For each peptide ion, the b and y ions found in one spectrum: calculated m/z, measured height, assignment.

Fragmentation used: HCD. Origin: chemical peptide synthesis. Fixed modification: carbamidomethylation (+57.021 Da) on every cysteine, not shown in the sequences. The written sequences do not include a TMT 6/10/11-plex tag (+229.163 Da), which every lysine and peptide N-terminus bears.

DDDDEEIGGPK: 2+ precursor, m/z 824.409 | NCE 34
587.371 / 100 y4;
690.278 / 79 b4;
575.251 / 68 b3;
473.328 / 61 y2;
948.363 / 57 b6;
460.224 / 51 b2;
700.456 / 42 y5;
530.350 / 40 y3;
958.541 / 36 y7;
1061.447 / 32 b7;
819.321 / 31 b5;
345.197 / 29 b1;
1073.568 / 26 y8;
829.498 / 20 y6;
1118.469 / 17 b8;
1175.490 / 17 b9;
376.276 / 13 y1;
1188.595 / 13 y9;
1303.621 / 8 y10;
1272.543 / 1 b10

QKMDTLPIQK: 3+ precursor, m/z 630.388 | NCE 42
481.281 / 100 b4²⁺;
376.276 / 37 y1;
504.334 / 36 y2;
714.471 / 34 y4;
531.805 / 28 b5²⁺;
588.347 / 13 b6²⁺;
617.418 / 12 y3;
715.487 / 12 b2;
358.229 / 11 b1;
961.554 / 9 b4;
423.767 / 4 b3²⁺;
1062.602 / 4 b5;
636.873 / 3 b7²⁺;
827.555 / 3 y5;
928.603 / 3 y6;
357.739 / 2 y4²⁺;
766.468 / 2 y9²⁺;
846.527 / 2 b3;
1175.686 / 2 b6;
693.415 / 1 b8²⁺;
1174.670 / 1 y8

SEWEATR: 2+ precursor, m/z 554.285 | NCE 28
347.204 / 100 y3;
175.119 / 89 y1;
761.367 / 74 b4;
446.245 / 42 b2;
832.404 / 35 b5;
662.326 / 31 y5;
933.452 / 30 b6;
632.324 / 15 b3;
317.202 / 13 b1;
791.368 / 7 y6;
276.167 / 5 y2;
476.246 / 4 y4

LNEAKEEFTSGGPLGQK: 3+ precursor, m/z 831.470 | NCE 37
561.356 / 100 y3;
376.276 / 80 y1;
636.864 / 74 b7²⁺;
861.459 / 50 b12²⁺;
343.254 / 41 b1;
771.493 / 41 y5;
586.340 / 39 b3;
572.342 / 38 b6²⁺;
710.398 / 34 b8²⁺;
885.536 / 34 y7;
972.568 / 32 y8;
504.334 / 30 y2;
828.514 / 27 y6;
760.922 / 26 b9²⁺;
457.297 / 24 b2;
832.948 / 23 b11²⁺;
674.440 / 21 y4;
1073.615 / 21 y9;
657.377 / 20 b4;
507.821 / 17 b5²⁺;
804.438 / 15 b10²⁺;
966.528 / 12 b14²⁺;
1075.578 / 12 y16²⁺;
1220.684 / 12 y10;
386.250 / 10 y5²⁺;
954.036 / 10 y14²⁺;
909.986 / 8 b13²⁺;
918.517 / 8 y13²⁺;
1272.720 / 8 b7;
1349.726 / 8 y11;
995.038 / 7 b15²⁺;
1014.635 / 6 b5;
1059.068 / 6 b16²⁺;
1478.769 / 6 y12;
1018.557 / 5 y15²⁺;
1143.677 / 5 b6;
1419.788 / 4 b8;
1520.836 / 3 b9;
1664.890 / 3 b11;
1721.911 / 3 b12;
414.761 / 2 y6²⁺;
1607.868 / 1 b10